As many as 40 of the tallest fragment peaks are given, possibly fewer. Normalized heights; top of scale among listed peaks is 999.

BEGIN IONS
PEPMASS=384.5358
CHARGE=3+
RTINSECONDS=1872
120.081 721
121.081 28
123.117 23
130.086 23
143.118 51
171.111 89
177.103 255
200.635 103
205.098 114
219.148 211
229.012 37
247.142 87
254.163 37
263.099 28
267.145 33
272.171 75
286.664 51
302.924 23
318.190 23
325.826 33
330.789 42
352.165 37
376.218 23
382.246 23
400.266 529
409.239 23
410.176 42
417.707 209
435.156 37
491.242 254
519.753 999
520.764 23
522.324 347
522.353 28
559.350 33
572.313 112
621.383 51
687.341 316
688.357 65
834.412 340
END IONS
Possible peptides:
  LGFFDGDPRK - 99%
Calculated mass: 1150.5771 Da
Error: +7.3 ppm
Bonds covered: 6 of 9
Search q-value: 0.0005
Precursor neutral mass: 1150.586 Da
Residues the ladder does not order: G6-D7, P8-K10
Annotated peaks: y9 2+ at 519.753 | imm F at 120.081 | y3 at 400.266 | y7 at 834.412 | y6 at 687.341 | int. GF-CO at 177.103 | y8 2+ at 491.242 | y7 2+ at 417.707 | int. GF at 205.098 | y5 at 572.313 | y3 2+ at 200.635 | b2 at 171.111 | a2 at 143.118 | y5 2+ at 286.664 | int. PR at 254.163 | int. GFF at 352.165 | int. FD at 263.099 | y1-NH3 at 130.086

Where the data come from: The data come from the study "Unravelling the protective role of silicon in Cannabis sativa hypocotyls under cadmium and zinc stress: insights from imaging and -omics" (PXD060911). Sampled organism(s): Cannabis sativa. Experimental condition: material: hypocotyl; treatment: cadmium + silicon. Proteolysis was carried out with trypsin. The mass spectrometer used was TripleTOF 6600, with CID as the fragmentation method.